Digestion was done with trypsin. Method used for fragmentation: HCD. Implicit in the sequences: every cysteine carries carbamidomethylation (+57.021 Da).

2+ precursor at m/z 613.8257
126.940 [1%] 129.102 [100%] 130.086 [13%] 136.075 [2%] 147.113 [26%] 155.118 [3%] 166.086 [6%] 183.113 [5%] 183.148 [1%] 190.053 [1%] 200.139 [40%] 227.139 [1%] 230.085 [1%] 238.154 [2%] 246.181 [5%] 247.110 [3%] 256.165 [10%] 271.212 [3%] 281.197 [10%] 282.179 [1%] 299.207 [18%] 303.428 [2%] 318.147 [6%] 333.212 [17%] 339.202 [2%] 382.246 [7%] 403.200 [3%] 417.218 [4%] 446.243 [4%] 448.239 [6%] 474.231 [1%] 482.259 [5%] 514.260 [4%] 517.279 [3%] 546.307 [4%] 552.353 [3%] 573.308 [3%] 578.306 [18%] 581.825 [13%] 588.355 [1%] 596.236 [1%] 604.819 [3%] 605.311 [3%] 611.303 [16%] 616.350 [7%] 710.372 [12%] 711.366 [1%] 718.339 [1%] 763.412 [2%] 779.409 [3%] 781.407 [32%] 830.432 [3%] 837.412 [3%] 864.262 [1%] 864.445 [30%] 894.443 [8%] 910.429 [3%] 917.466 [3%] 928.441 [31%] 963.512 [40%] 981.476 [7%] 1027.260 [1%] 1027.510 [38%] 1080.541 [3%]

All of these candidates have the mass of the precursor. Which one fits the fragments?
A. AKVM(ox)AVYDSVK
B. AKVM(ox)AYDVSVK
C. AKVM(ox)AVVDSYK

Which one? A, AKVM(ox)AVYDSVK. Matched b and y ions stand at 20 for A, 16 for B and 16 for C.

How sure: 0.99
Assignments: 129.102 is y1-H2O, 130.086 is y1-NH3, 136.075 is imm(Y), 147.113 is y1, 183.113 is b2-NH3, 200.139 is b2, 246.181 is y2, 247.110 is internal VM(ox), 271.212 is a3, 281.197 is b3-H2O, 282.179 is b3-NH3, 299.207 is b3, 318.147 is internal VM(ox)A, 333.212 is y3, 382.246 is b4-CH4SO, 417.218 is internal VM(ox)AV, 446.243 is b4, 448.239 is y4, 482.259 is y9-CH4SO++, 514.260 is y9++, 517.279 is b5, 546.307 is y10-CH4SO++, 552.353 is b6-CH4SO, 578.306 is y10++, 581.825 is precursor-CH4SO++, 588.355 is a6, 604.819 is precursor-H2O++, 605.311 is precursor-NH3++, 611.303 is y5, 616.350 is b6, 710.372 is y6, 779.409 is b7, 781.407 is y7, 864.445 is y8-CH4SO, 894.443 is b8, 910.429 is y8-H2O, 917.466 is b9-CH4SO, 928.441 is y8, 963.512 is y9-CH4SO, 981.476 is b9, 1027.510 is y9, 1080.541 is b10